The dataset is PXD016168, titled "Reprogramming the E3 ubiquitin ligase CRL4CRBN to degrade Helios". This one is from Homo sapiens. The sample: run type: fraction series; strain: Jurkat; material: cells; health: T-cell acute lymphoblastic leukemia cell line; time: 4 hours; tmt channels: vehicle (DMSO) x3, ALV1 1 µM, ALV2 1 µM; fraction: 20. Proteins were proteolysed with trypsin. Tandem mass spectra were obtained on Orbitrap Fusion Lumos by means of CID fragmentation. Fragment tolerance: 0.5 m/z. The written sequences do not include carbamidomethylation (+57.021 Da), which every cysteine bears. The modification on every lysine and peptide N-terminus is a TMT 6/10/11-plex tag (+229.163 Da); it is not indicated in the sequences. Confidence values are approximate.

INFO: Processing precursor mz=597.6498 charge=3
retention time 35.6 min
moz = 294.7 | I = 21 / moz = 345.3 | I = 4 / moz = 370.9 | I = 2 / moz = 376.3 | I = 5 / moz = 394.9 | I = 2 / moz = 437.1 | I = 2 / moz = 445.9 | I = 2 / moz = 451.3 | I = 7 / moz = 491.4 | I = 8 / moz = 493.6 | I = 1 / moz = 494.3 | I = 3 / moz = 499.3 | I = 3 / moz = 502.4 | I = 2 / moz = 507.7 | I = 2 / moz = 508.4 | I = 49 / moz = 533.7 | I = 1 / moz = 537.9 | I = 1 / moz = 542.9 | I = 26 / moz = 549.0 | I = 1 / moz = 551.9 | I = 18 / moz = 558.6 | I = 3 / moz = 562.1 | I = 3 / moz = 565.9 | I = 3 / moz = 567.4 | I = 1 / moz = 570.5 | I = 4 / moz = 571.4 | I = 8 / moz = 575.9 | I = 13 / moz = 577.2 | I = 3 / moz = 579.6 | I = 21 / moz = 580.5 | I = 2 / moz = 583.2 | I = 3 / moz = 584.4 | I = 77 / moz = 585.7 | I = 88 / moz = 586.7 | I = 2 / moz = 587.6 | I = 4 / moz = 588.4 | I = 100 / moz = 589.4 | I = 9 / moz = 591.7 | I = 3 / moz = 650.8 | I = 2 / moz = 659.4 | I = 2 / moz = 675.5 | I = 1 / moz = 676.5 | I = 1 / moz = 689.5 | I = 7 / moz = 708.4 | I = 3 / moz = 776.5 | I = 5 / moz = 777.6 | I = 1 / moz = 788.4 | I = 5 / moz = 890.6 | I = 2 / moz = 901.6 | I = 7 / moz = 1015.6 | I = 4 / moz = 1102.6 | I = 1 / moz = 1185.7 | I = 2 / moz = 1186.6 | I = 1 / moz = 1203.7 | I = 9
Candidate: HEYELNSTPDK (0.99)
Mods: only the fixed ones | Elemental formula: C73[13C]8H125N17[15N]2O26 | Theoretical neutral mass: 1789.9252 Da | Explained intensity: 54% | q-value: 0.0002 | From protein: Protein TASOR (TASOR, Q9UK61) | Taxon: Homo sapiens | Measured neutral mass: 1789.928 Da | Stretches of unproven order: H1-Y3
Marked peaks: 376.3 is y(1), 491.4 is y(2), 588.4 is y(3), 294.7 is y(3)²⁺, 689.5 is y(4), 345.3 is y(4)²⁺, 776.5 is y(5), 659.4 is b(3), 788.4 is b(4), 901.6 is b(5), 451.3 is b(5)²⁺, 1015.6 is b(6), 508.4 is b(6)²⁺, 1102.6 is b(7), 551.9 is b(7)²⁺, 1203.7 is b(8), 708.4 is b(10)²⁺, 570.5 is y(3)-H2O, 571.4 is y(3)-NH3, 542.9 is b(7)-H2O²⁺, 589.4 is y(3) iso1, 777.6 is y(5) iso1